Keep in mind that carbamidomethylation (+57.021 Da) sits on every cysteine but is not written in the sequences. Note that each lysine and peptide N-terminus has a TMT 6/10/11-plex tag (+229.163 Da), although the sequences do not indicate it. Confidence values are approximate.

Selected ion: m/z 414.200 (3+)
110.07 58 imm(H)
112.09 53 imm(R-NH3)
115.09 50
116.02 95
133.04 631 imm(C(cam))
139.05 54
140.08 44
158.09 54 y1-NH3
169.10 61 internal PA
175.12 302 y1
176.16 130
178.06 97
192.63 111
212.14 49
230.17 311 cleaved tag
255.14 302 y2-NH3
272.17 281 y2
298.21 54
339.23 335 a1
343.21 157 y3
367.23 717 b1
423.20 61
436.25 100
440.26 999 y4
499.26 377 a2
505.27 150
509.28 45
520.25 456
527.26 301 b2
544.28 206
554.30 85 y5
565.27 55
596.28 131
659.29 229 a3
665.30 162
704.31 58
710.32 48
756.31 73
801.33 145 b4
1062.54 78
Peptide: HCCNPAPR
Est. probability: 0.99
Competing matches: nothing close
Modifications: only the fixed ones | Elemental formula: C47[13C]4H82N17[15N]O14S2 | Calculated mass: 1239.5804 Da | Intensity explained: 70% | Bonds covered: 7 of 7 | Protein: Nck-associated protein 1 homolog (napA, A7RU46) | Residues: 383-390 | Organism: Nematostella vectensis | Precursor neutral mass: 1239.578 Da

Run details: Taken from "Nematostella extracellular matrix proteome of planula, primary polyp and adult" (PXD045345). Sample origin: Nematostella vectensis. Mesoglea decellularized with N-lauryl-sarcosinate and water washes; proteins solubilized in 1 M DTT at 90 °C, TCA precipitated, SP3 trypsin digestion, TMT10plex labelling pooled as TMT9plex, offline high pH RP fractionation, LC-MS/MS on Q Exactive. The sample: material: decellularized mesoglea (extracellular matrix). The peptides result from digestion with trypsin. Which instrument? Q Exactive.